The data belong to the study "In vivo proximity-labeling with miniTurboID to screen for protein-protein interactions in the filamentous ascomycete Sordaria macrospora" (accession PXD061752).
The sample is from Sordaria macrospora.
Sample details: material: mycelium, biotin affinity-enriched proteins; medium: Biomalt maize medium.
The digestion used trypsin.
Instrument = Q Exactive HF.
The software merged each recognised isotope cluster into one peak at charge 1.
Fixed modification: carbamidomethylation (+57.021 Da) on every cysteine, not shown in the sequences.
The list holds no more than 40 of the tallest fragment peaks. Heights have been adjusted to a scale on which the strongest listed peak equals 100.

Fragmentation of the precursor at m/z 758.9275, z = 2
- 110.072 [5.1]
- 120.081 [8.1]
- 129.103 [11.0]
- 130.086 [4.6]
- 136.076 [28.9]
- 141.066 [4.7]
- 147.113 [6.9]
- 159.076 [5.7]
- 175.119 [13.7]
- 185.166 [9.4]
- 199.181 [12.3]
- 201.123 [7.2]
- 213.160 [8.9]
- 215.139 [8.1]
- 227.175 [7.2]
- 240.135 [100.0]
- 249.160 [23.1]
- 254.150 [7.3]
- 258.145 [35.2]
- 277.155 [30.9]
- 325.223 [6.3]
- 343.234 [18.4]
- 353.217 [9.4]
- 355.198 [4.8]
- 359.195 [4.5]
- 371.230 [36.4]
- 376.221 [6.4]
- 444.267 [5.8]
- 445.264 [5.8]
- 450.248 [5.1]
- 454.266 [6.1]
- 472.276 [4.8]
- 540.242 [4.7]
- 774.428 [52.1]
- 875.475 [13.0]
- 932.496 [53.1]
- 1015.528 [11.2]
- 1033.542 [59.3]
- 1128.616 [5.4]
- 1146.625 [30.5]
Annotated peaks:
| m/z | ion |
|---|---|
| 175.12 | y1 |
| 450.25 | y4 |
| 774.43 | y8 |
| 875.48 | y9 |
| 932.50 | y10 |
| 1033.54 | y11 |
| 1146.63 | y12 |
| 159.08 | b2 |
| 258.15 | b3 |
| 371.23 | b4 |
| 1015.53 | y11-H2O |
| 1128.62 | y12-H2O |
| 141.07 | b2-H2O |
| 240.14 | b3-H2O |
| 353.22 | b4-H2O |
| 343.23 | a4 |
| 185.17 | VI-CO internal |
| 199.18 | II-CO internal |
| 201.12 | TV internal |
| 213.16 | VI internal |
| 215.14 | IT internal |
| 227.18 | II internal |
| 120.08 | immonium F |
Possible sequences: {"GTVIITGTPAGVGFAR": "very high, 99%"}
PTMs: none
Error: -0.3 ppm
Matched intensity: 75%
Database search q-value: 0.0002
Protein match: Fumarylacetoacetase-like C-terminal domain-containing protein (SMACR_01852, A0A8S9A0D3)
Protein positions: 245-260
Organism: Sordaria macrospora
Precursor neutral mass: 1515.840 Da